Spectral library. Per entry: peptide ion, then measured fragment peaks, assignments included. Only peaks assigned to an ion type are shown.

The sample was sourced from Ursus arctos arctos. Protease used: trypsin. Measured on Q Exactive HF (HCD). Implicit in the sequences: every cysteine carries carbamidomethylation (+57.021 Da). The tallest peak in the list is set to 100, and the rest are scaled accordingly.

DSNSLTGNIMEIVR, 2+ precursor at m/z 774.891
1232.672 / 14 = y11
1145.641 / 27 = y10
1032.555 / 100 = y9
931.507 / 60 = y8
874.486 / 11 = y7
760.443 / 12 = y6
647.358 / 20 = y5
516.318 / 9 = y4
500.200 / 3 = b5-NH3
499.214 / 3 = b5-H2O
404.142 / 14 = b4
387.273 / 11 = y3
386.132 / 25 = b4-H2O
317.111 / 7 = b3
299.100 / 8 = b3-H2O
289.116 / 4 = a3
274.189 / 8 = y2
203.067 / 9 = b2
202.083 / 13 = int SN
201.124 / 4 = int SL
185.057 / 3 = b2-H2O
184.072 / 6 = int SN-H2O
175.120 / 20 = y1
175.072 / 5 = a2
173.129 / 6 = int SL-CO
ID confidence: 99%

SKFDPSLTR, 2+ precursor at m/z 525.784
835.434 / 27 = y7
688.365 / 12 = y6
573.338 / 100 = y5
556.313 / 4 = y5-NH3
555.330 / 3 = y5-H2O
482.269 / 3 = y8²⁺
478.231 / 6 = b4
476.285 / 2 = y4
391.199 / 2 = int KFD
363.204 / 7 = b3
345.193 / 5 = b3-H2O
287.172 / 2 = y5²⁺
276.171 / 1 = y2
259.140 / 1 = y2-NH3
216.135 / 21 = b2
199.108 / 3 = b2-NH3
198.125 / 6 = b2-H2O
175.120 / 5 = y1
120.082 / 4 = imm. F
86.097 / 2 = imm. L/I
84.082 / 13 = imm. K-NH3
ID confidence: 99%